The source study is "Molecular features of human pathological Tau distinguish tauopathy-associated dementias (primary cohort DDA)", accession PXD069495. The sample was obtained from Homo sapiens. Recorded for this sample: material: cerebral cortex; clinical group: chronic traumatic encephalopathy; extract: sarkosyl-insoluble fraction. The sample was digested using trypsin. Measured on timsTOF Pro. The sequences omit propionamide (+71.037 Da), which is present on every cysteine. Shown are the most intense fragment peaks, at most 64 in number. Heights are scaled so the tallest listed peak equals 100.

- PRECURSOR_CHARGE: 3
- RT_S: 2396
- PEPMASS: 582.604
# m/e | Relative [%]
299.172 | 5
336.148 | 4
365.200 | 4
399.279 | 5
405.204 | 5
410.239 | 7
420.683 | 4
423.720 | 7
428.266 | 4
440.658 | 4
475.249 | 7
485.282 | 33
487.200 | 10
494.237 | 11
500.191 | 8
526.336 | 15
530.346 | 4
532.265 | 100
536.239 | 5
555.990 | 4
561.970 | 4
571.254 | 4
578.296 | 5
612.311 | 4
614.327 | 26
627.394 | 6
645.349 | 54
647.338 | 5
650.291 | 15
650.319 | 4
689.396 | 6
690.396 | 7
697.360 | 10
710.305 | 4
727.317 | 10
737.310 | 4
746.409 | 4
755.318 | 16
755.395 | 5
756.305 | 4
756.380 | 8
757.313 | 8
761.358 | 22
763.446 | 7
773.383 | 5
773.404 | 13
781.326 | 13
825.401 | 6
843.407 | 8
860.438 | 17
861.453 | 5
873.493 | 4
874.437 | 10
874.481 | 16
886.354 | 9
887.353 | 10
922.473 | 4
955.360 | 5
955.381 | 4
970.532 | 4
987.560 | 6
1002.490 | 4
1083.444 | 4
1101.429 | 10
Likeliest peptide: NIHESCMSQIGWNR
Estimated confidence: confident
Modifications: only the fixed ones; Chemical formula: C72H112N24O23S2; Calculated monoisotopic mass: 1744.7774 Da; Intensity explained: 47%; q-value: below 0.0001; Protein: Glucose-6-phosphate 1-dehydrogenase (G6PD, P11413); Location: 153-166; Organism: Homo sapiens
Interpreted peaks:
internal-QIG: 299.172
b3+: 365.200
y3+: 475.249
b8++: 487.200
b4+: 494.237
y4+: 532.265
y5+: 645.349
a6+: 727.317
b6-H2O+: 737.310
b6+: 755.318
y6-NH3+: 756.380
y6+: 773.404
y7-NH3+: 843.407
y7+: 860.438
b7+: 886.354
b7+ iso1: 887.353
b8-H2O+: 955.381
b9-H2O+: 1083.444
b9+: 1101.429
Likely co-fragmented peptide: KGQLVYGQLM[Oxidation]EPVNR [z=3] - y4+ 485.282, b5+ 526.336, y5+ 614.327, b8+ 874.481, b9+ 987.560